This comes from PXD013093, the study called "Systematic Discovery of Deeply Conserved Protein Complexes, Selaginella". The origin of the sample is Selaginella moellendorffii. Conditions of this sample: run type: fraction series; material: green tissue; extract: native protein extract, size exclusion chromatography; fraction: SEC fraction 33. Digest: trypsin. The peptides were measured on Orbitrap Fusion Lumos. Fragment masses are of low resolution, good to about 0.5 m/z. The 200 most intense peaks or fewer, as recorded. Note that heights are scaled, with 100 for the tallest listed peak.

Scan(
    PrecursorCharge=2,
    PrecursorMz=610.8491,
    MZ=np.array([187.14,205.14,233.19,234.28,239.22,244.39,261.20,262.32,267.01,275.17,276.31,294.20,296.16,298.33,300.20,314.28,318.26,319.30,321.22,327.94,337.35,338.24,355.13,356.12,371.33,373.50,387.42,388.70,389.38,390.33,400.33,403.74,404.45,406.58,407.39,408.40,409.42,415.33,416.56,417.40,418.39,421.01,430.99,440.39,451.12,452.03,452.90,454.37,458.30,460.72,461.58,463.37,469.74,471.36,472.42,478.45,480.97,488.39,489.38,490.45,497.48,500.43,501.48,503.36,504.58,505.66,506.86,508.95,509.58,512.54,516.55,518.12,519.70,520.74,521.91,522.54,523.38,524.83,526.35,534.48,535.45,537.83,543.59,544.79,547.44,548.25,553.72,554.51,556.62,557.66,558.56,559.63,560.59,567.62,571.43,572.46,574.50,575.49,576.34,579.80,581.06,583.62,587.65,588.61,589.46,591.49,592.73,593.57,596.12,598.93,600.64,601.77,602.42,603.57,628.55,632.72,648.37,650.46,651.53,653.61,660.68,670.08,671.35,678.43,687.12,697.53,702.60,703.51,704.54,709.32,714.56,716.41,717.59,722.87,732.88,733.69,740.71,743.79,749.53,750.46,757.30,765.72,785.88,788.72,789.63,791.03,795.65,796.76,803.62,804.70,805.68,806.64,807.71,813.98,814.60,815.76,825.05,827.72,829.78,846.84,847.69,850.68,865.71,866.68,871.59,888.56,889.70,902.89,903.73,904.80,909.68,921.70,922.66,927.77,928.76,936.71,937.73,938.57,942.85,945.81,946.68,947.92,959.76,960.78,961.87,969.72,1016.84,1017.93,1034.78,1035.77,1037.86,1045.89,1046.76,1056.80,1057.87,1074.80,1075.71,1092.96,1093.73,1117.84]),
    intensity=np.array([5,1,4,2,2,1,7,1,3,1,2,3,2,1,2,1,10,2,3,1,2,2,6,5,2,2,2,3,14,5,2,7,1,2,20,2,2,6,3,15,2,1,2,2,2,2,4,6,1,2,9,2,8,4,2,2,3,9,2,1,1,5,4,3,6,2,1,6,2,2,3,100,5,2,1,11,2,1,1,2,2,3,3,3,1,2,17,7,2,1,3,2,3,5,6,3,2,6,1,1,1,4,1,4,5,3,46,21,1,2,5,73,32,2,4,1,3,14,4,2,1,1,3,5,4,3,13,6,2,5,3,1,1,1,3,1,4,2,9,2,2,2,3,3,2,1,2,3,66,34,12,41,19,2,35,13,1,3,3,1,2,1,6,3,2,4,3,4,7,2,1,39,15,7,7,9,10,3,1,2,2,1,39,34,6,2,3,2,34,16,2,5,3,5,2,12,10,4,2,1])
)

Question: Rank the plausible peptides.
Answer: SVLDGVKDLFK - secure

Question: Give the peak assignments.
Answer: a4 = 387.42, y3-18 = 389.38, y3 = 407.39, y3 isotope = 408.40, b4 = 415.33, b5-18 = 454.37, y8^2+ = 461.58, y9^2+ = 518.12, y4 = 522.54, y4 isotope = 523.38, b6 = 571.43, b6 isotope = 572.46, precursor-18^2+ = 601.77, y5 = 650.46, y5 isotope = 651.53, y6 = 749.53, y6 isotope = 750.46, y7 = 806.64, y7 isotope = 807.71, b8 = 814.60, b8 isotope = 815.76, y8 = 921.70, y8 isotope = 922.66, y9 = 1034.78, y9 isotope = 1035.77, b10-18 = 1056.80, b10-18 isotope = 1057.87, b10 = 1074.80, b10 isotope = 1075.71

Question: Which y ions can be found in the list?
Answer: y3, y4, y5, y6, y7, y8 and y9.

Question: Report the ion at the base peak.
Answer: Identity of m/z 518.12: y9^2+ - the last 9 residues (LDGVKDLFK), charge 2+.